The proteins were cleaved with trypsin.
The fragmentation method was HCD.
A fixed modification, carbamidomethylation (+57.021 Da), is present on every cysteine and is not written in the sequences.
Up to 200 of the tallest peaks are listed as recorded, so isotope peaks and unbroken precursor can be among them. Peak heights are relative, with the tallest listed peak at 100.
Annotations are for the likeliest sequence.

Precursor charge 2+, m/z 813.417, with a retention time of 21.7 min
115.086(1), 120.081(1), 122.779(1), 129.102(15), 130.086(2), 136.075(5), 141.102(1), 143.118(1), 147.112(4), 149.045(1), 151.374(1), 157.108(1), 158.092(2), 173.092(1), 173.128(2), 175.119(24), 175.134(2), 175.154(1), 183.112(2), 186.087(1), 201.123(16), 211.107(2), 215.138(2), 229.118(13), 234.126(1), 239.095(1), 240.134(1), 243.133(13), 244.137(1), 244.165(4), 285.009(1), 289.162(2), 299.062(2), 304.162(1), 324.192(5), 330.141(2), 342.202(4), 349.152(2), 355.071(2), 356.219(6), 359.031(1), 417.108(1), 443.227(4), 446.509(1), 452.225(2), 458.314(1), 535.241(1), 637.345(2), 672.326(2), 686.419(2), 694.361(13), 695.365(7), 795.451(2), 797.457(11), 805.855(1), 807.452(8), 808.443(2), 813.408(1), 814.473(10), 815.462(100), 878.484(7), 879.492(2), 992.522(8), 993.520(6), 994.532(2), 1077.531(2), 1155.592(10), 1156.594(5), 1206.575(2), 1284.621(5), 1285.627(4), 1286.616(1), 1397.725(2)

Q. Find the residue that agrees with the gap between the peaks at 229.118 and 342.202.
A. gap=113.084; residue=leucine or isoleucine (L/I); residue mass=113.084

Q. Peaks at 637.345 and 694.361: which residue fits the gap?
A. Delta = 57.016; match: glycine (G) (residue mass 57.021).

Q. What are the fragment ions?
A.
175.119  y1 +R
289.162  y2 +N
452.225  y3 +Y
637.345  y5 +GK
694.361  y6 +G
807.452  y7 +I
878.484  y8 +A
992.522  y9 +N
1155.592  y10 +Y
1284.621  y11 +E
1397.725  y12 +L
229.118  b2 +EV
342.202  b3 +L
157.108  y1-18
158.092  y1-17
211.107  b2-18
324.192  b3-18
201.123  a2
349.152  internal YNA
136.075  immonium Y
695.365  y6 M+1
879.492  y8 M+1
993.520  y9 M+1
994.532  y9 M+2
1156.594  y10 M+1
1285.627  y11 M+1

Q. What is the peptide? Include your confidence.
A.
1. EVLEYNAIGGKYNR, confident, 99%

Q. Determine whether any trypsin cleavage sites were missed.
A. 1 skipped, after K11.

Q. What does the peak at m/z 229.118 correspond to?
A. What appears at m/z 229.118 is b2, namely the first 2 residues (EV), charge 1+.